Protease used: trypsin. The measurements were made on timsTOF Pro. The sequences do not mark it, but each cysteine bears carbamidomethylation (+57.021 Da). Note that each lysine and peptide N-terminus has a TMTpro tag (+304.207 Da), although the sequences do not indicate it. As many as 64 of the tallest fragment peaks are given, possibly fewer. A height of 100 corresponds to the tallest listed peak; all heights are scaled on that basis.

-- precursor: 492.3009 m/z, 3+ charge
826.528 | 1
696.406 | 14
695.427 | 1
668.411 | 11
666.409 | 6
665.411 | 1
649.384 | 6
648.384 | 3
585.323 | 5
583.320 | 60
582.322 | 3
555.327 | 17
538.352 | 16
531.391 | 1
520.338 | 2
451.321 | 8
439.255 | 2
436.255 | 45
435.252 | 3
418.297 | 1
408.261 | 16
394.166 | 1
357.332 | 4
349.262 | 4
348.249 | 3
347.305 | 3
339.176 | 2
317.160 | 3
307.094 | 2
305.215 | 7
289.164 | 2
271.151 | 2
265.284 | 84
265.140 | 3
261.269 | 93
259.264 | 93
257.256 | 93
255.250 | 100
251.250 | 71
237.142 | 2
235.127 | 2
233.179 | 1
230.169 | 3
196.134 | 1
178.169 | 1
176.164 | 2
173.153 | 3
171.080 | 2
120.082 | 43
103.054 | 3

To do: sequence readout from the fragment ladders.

Precursor neutral mass is 1473.881 Da (m/z 492.3009, charge state 3+).

y fragments, read from the C-terminus, starting with one water and one proton (19.018):
y1 451.321: +432.303 = K(+304.21)
y2 538.352: +87.031 = S
y3 666.409: +128.057 = Q
The gap from the last y ion to the whole peptide (MH+) is 808.48, which corresponds to a gap, left open

b series from the N-terminal end, starting value H+ (1.007):
b1 436.255: +435.248 = M with the terminal +304.21
b2 583.320: +147.065 = F
b3 696.406: +113.086 = L/I

The complement of y 666.409 lies 113.08 from b 696.406: L/I

The assignment is MFILQSK, and calculation gives its mass as 1473.887 Da. Caveat: nothing in these steps tells L from I.

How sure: 0.99
Peak identities: 451.321: y1, 538.352: y2, 666.409: y3, 436.255: b1, 583.320: b2, 696.406: b3, 520.338: y2-H2O, 649.384: y3-NH3, 408.261: a1, 555.327: a2, 668.411: a3, 120.082: imm(F), 305.215: intact tag